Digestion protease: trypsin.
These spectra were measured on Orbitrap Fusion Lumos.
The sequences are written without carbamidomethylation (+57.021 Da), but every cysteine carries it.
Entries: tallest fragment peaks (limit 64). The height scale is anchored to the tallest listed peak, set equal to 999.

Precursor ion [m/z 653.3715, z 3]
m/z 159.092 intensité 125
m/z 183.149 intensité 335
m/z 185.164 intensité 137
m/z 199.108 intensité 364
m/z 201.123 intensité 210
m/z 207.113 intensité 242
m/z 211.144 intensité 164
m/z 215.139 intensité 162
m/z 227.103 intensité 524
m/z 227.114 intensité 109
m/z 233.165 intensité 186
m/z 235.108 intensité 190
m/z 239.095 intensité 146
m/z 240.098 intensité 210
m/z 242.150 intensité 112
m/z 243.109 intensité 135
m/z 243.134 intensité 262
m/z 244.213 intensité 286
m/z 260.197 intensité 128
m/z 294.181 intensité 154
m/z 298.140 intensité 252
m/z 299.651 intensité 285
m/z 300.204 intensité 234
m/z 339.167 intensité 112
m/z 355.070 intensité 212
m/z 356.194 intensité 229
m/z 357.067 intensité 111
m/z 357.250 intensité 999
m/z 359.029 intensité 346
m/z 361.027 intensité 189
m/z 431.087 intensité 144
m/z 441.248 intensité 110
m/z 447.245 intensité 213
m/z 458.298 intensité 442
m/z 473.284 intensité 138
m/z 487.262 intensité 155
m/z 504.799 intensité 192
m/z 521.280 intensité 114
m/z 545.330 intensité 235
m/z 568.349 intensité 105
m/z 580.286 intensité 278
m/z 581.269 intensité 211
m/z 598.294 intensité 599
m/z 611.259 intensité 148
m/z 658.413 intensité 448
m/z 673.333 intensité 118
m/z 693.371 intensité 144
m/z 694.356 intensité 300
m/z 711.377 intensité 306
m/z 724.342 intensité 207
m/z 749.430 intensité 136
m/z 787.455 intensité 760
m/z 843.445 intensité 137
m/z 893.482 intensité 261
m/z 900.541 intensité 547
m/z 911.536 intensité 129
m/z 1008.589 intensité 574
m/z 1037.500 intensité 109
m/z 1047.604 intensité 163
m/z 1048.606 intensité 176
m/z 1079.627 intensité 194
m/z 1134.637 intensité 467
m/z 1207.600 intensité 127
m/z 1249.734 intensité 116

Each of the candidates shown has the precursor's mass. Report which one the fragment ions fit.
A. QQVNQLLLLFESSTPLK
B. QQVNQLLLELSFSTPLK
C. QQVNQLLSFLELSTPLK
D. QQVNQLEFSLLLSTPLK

Which one? C, QQVNQLLSFLELSTPLK. Matched b and y fragment ions: 8 for A, 8 for B, 12 for C and 8 for D.

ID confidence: high
Assigned peaks: y3 (357.250) | y7 (787.455) | b5 (598.294) | y8 (900.541) | y10 (1134.637) | y6 (658.413) | y4 (458.298) | internal TP (199.108) | internal PL-28 (183.149) | b6 (711.377) | b6-17 (694.356) | b5-18 (580.286) | internal LE (243.134) | b8-18 (893.482) | internal SF-28 (207.113) | y5 (545.330) | b3 (356.194) | b5-17 (581.269) | internal LS (201.123) | b2-17 (240.098) | internal SF (235.108) | y9 iso1 (1048.606) | internal PL (211.144) | y9 (1047.604) | internal LE-28 (215.139) | b6-18 (693.371) | internal NQ (243.109) | y2 (260.197) | b3-17 (339.167) | internal QL (242.150)